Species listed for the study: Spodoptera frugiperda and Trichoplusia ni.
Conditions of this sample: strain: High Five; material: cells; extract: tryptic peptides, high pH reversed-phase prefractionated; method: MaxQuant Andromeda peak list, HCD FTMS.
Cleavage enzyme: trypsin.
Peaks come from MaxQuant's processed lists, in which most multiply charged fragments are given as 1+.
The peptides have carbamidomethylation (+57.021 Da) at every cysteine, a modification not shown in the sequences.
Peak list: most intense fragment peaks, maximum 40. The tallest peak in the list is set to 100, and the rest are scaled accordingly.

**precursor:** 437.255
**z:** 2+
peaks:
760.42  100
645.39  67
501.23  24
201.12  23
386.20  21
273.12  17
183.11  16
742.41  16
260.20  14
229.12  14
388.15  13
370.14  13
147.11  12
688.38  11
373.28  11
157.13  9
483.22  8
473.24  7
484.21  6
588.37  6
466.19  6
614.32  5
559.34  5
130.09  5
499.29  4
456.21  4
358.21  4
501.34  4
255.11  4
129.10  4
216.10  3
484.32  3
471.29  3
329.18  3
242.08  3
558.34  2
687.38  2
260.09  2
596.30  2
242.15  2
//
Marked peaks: 147.11 y1 +K, 260.20 y2 +I, 373.28 y3 +L, 501.34 y4 +Q, 588.37 y5 +S, 645.39 y6 +G, 760.42 y7 +D, 229.12 b2 +LD, 501.23 b5 +GSQ, 614.32 b6 +L, 129.10 y1-H2O, 130.09 y1-NH3, 484.32 y4-NH3, 742.41 y7-H2O, 483.22 b5-H2O, 484.21 b5-NH3, 596.30 b6-H2O, 201.12 a2, 473.24 a5, 216.10 int(SQ), 242.08 int(DGS-H2O), 242.15 int(QL), 255.11 int(GSQ-H2O), 260.09 int(DGS), 273.12 int(GSQ), 329.18 int(SQL), 386.20 int(GSQL), 388.15 int(DGSQ)
Possible peptides:
#1 LDGSQLIK, 0.99
Elemental formula: C38H68N10O13
Monoisotopic mass: 872.4967 Da
Intensity explained: 83%
Bonds covered: 7 of 7
Source protein: Small ribosomal subunit protein eS7 (RpS7, Q962S0)
Measured neutral mass: 872.495 Da